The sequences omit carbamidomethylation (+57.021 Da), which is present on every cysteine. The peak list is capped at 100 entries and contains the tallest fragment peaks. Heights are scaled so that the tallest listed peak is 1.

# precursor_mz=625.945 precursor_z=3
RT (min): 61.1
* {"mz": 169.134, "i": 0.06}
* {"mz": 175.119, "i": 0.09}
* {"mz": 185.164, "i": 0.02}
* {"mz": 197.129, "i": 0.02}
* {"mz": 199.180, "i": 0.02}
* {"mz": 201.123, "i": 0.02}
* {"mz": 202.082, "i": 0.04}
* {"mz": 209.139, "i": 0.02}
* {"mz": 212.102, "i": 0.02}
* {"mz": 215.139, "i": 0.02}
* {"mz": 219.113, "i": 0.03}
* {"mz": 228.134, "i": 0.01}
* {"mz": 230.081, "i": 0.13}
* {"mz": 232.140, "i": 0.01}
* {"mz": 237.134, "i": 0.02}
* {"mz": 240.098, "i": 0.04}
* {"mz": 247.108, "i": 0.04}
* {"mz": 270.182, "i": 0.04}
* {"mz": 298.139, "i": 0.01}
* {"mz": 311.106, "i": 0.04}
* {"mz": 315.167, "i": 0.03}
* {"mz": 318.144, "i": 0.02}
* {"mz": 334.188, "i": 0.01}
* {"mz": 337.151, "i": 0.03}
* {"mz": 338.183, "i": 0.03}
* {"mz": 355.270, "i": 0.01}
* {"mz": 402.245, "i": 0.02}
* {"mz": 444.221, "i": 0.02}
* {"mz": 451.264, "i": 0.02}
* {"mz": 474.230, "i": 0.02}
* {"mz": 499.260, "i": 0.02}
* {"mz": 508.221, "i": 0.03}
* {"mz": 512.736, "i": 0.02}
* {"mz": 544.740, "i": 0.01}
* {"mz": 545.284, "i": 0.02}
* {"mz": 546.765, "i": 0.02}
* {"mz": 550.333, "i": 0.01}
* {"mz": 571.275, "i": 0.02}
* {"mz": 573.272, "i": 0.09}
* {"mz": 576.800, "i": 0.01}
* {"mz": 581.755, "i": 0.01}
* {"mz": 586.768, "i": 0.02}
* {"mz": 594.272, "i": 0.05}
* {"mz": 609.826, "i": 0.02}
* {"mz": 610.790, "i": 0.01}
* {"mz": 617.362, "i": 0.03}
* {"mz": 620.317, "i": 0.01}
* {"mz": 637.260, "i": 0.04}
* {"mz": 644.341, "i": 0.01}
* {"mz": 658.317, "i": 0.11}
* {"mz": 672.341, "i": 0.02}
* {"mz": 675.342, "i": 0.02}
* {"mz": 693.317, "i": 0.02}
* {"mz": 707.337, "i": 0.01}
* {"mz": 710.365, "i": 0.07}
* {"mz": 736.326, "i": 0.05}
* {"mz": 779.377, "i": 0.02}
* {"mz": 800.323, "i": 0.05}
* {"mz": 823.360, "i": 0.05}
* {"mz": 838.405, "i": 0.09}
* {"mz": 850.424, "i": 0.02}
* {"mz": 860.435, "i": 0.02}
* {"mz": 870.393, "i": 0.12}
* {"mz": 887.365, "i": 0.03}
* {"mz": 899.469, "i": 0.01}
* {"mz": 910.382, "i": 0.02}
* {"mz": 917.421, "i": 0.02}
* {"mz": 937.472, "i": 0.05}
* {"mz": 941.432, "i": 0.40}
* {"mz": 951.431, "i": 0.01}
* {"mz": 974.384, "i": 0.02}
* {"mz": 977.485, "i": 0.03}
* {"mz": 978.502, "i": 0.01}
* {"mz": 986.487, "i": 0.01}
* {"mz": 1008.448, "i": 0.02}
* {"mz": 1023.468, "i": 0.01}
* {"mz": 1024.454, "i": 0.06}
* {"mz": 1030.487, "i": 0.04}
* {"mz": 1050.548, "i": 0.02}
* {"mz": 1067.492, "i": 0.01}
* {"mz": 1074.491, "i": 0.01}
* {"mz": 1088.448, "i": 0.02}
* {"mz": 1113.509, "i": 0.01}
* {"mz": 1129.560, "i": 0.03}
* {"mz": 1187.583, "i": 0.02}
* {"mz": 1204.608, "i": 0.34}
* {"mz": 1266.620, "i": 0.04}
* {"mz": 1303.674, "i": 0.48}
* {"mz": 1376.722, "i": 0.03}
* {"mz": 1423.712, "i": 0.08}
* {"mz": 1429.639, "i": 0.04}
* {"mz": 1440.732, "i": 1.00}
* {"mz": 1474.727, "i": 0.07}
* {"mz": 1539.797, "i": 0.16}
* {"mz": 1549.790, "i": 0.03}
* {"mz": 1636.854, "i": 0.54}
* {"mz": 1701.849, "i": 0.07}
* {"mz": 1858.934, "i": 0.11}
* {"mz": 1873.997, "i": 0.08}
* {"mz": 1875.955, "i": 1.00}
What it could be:
1) VGLIGSCTNSSYEDM(ox)AR [probable]
Modified residues: oxidation on M15
Calculated mass: 1874.8139 Da
Matched intensity: 6%
Bonds covered: 8 of 16
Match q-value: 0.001
From protein: aconitate hydratase (g.37025, A0A1B6G2I2)
Protein positions: 152-168
Measured neutral mass: 1874.813 Da
Fragment assignments:
175.12: y1 +R
508.22: y4 +DM(ox)A
637.26: y5 +E
800.32: y6 +Y
887.37: y7 +S
974.38: y8 +S
1088.45: y9 +N
270.18: b3 +VGL
444.22: y4-CH4SO
736.33: y6-CH4SO
823.36: y7-CH4SO
Likely co-fragmented peptide: YM(ox)ACCVLYR (2+), giving b2 311.11, y2 338.18, y3 451.26, y4 550.33, y5 710.37, y6 870.39, y7 941.43

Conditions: Sample conditions: organism: Cuerna striata; material: spermatostyles (pooled from several males); extract: SDS-PAGE gel slice, in-gel tryptic digest; fraction: gel slice 2. Proteins were proteolysed with trypsin. Spectra from Orbitrap Fusion Lumos.